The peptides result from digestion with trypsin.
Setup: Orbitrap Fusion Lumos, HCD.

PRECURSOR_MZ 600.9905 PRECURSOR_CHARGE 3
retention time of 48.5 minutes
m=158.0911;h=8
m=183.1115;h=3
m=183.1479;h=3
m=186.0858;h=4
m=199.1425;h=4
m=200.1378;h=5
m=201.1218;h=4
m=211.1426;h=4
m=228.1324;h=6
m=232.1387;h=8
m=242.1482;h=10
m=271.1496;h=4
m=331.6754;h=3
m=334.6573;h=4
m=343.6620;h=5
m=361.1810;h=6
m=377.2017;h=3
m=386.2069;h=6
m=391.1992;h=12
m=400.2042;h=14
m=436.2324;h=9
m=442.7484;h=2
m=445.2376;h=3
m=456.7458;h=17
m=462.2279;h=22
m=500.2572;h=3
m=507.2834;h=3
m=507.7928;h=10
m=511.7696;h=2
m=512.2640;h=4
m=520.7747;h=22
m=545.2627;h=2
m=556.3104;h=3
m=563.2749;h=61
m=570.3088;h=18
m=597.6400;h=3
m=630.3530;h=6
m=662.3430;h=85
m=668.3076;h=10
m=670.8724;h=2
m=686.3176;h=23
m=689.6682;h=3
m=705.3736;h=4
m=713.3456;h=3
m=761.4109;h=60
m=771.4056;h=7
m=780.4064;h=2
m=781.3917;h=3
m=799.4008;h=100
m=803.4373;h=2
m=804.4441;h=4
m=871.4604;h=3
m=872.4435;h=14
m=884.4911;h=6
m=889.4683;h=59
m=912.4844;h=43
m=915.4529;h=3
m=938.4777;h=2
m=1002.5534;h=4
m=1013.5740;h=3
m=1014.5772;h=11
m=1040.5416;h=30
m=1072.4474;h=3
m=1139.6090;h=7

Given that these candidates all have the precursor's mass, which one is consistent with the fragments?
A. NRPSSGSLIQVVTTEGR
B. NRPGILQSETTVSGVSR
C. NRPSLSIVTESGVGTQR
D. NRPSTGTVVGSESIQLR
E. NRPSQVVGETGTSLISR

It is A, NRPSSGSLIQVVTTEGR. Compare the matched b and y ions: 22 for A, 1 for B, 2 for C, 5 for D and 2 for E.

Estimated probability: 0.99
Assigned peaks:
m/z 158.0911: y1-NH3
m/z 183.1115: internal-SL-H2O
m/z 199.1425: internal-VV
m/z 200.1378: internal-QV-CO
m/z 201.1218: internal-SL
m/z 228.1324: internal-QV
m/z 232.1387: y2
m/z 242.1482: internal-IQ
m/z 271.1496: b2
m/z 331.6754: y6^2
m/z 334.6573: b7-H2O^2
m/z 343.6620: b7^2
m/z 361.1810: y3
m/z 391.1992: b8-H2O^2
m/z 400.2042: b8^2
m/z 436.2324: y8-H2O^2
m/z 445.2376: y8^2
m/z 456.7458: b9^2
m/z 462.2279: y4
m/z 511.7696: b10-H2O^2
m/z 512.2640: b10-NH3^2
m/z 520.7747: b10^2
m/z 545.2627: y5-H2O
m/z 563.2749: y5
m/z 570.3088: b11^2
m/z 630.3530: y12^2
m/z 662.3430: y6
m/z 668.3076: b7-H2O
m/z 686.3176: b7
m/z 761.4109: y7
m/z 771.4056: a8
m/z 781.3917: b8-H2O
m/z 799.4008: b8
m/z 871.4604: y8-H2O
m/z 872.4435: y8-NH3
m/z 884.4911: a9
m/z 889.4683: y8
m/z 912.4844: b9
m/z 1002.5534: y9
m/z 1040.5416: b10
m/z 1139.6090: b11